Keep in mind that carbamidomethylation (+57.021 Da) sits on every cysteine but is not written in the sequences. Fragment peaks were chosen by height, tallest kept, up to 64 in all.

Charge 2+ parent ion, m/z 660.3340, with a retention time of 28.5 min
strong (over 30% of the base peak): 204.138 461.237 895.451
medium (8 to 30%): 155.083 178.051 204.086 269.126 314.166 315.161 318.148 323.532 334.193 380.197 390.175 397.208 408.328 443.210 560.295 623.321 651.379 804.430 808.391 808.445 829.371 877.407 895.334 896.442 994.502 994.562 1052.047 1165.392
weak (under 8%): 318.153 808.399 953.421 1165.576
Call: GPNGVSFTVEQGK
Reliability: 99%
Mass error: +1.3 ppm; Intensity explained: 53%; Cleavages seen: 8 of 12; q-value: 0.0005; Neutral mass: 1318.653 Da
Peak annotations: y2 = 204.138 | y4 = 461.237 | y5 = 560.295 | y7 = 808.399 | y8 = 895.451 | y9 = 994.502 | y11 = 1165.576 | b2 = 155.083 | b3 = 269.126 | y3-NH3 = 315.161 | y4-H2O = 443.210 | y8-H2O = 877.407 | y12-NH3++ = 623.321 | y8 isotope = 896.442

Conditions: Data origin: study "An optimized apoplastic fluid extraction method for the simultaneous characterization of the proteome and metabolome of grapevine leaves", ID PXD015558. The sample analysed here came from Vitis vinifera. Experimental condition: material: leaf apoplastic fluid; extract: apoplastic proteins, methanol/ammonium acetate precipitated, in-gel trypsin digest. The enzyme used for digestion was trypsin. Acquisition was done on TripleTOF 6600.